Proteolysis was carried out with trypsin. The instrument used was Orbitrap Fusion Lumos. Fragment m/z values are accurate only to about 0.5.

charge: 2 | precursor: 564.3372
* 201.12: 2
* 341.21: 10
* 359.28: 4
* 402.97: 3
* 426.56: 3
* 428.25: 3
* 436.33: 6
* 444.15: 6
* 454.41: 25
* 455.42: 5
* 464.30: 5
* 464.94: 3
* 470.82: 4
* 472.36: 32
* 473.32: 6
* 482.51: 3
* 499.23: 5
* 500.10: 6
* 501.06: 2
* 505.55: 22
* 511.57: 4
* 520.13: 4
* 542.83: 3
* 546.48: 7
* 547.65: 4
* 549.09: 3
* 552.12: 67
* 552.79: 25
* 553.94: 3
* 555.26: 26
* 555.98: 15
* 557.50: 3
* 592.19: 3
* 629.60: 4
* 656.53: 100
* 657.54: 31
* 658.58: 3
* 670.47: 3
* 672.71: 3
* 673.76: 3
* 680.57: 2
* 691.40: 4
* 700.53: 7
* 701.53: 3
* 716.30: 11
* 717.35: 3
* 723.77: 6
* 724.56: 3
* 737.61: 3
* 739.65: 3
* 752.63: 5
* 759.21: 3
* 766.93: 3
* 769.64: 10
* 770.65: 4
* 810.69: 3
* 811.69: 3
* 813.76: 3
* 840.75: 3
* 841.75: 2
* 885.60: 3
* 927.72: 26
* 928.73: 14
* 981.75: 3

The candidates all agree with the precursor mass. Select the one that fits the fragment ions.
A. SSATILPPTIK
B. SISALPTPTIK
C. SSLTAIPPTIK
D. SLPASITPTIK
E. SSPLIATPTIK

Answer: B, SISALPTPTIK.

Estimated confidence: almost certain, 99%
Annotation: 201.12 [b2] | 341.21 [b4-18] | 359.28 [b4] | 454.41 [b5-18] | 455.42 [b5-18 iso1] | 472.36 [b5] | 473.32 [b5 iso1] | 555.26 [precursor-18(2+)] | 656.53 [y6] | 657.54 [y6 iso1] | 670.47 [b7] | 752.63 [y7-17] | 769.64 [y7] | 770.65 [y7 iso1] | 927.72 [y9] | 928.73 [y9 iso1] | 981.75 [b10]